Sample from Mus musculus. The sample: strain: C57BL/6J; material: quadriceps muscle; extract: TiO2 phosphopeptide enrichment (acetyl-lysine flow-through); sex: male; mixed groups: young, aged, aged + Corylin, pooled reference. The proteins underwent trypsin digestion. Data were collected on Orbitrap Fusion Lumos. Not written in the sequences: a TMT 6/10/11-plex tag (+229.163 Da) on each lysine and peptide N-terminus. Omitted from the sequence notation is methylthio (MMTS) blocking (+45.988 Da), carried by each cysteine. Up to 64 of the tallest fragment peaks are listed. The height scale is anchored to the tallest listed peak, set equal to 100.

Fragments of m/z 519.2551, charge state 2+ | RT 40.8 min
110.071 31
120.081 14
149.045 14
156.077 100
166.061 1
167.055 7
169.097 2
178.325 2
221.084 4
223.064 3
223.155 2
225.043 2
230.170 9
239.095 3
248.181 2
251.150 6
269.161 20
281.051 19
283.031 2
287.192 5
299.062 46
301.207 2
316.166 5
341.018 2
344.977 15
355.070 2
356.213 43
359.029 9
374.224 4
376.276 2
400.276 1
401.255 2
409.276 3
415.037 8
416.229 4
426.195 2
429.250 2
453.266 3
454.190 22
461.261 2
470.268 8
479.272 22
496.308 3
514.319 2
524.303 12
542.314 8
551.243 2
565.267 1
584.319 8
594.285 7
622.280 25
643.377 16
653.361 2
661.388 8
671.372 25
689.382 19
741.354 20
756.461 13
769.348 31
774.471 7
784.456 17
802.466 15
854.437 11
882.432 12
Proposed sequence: GS(+79.97)PAFLH
Confidence: almost certain, 99%
Modified residues: phosphorylation on S2
Calculated mass: 1036.4946 Da
Precursor mass error: +1.0 ppm
Intensity explained: 62%
Cleavages seen: 6 of 6
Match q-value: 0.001
Protein match: Myosin light chain kinase 2, skeletal/cardiac muscle (Mylk2, Q8VCR8)
Protein positions: 160-166
Organism: Mus musculus
Termini: one end was not made by the enzyme
Marked peaks: 110.071 imm H, 120.081 imm F, 156.077 y1, 169.097 int. PA, 230.170 whole tag, 251.150 y2-H2O, 269.161 y2, 287.192 b1, 316.166 int. PAF, 356.213 b2-H3PO4, 416.229 y3, 426.195 a2, 429.250 int. PAFL, 453.266 b3-H3PO4, 454.190 b2, 470.268 precursor-H3PO4++, 524.303 b4-H3PO4, 551.243 b3, 584.319 y5, 594.285 a4, 622.280 b4, 671.372 b5-H3PO4, 741.354 a5, 769.348 b5, 784.456 b6-H3PO4, 854.437 a6, 882.432 b6